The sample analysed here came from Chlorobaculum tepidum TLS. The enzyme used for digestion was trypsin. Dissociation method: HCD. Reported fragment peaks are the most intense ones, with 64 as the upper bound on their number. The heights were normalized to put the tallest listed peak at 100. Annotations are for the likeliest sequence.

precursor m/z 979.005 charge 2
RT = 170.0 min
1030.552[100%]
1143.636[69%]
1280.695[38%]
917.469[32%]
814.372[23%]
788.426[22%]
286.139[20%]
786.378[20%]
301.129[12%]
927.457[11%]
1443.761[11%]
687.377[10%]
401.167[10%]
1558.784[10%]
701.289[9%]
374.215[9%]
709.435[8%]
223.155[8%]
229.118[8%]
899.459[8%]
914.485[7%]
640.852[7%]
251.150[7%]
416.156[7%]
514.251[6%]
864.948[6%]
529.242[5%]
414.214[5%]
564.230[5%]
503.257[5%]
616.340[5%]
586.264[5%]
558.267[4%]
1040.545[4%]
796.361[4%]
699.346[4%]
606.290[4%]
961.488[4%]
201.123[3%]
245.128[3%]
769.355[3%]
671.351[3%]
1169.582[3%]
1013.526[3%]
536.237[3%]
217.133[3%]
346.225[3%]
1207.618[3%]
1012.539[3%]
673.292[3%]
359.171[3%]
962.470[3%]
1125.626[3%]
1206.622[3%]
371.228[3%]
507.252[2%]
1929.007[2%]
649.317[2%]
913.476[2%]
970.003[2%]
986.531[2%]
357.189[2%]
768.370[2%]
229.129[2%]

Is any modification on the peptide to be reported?
No modifications to list.

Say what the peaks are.
1030.552,y9
1143.636,y10
1280.695,y11
917.469,y8
814.372,b7
788.426,y7
286.139,b3
786.378,a7
301.129,int(YH)
927.457,b8
1443.761,y12
687.377,y6
401.167,int(DGLD)
1558.784,y13
374.215,y3
223.155,int(HI-CO)
229.118,b2
899.459,y8-H2O
640.852,y11 2+
251.150,int(HI)
416.156,int(DYH)
514.251,b5
864.948,y15 2+
529.242,int(LDYH)
414.214,int(YHI)
503.257,y4
616.340,y5
1040.545,b9
796.361,b7-H2O
201.123,a2
1169.582,b10
1013.526,y9-NH3
1012.539,y9-H2O
1125.626,y10-H2O
970.003,prec-H2O 2+
357.189,y3-NH3
229.129,y2-NH3

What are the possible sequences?
IDGLDYHILETALEQAR [0.99]

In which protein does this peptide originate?
Polyribonucleotide nucleotidyltransferase (pnp, Q8KBY3), residues 528 to 544.

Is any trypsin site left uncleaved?
Count: 0.

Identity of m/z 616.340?
At m/z 616.340: y5, corresponding to the last 5 residues (LEQAR), charge 1+.

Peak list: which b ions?
b2, b3, b5, b7, b8, b9 and b10.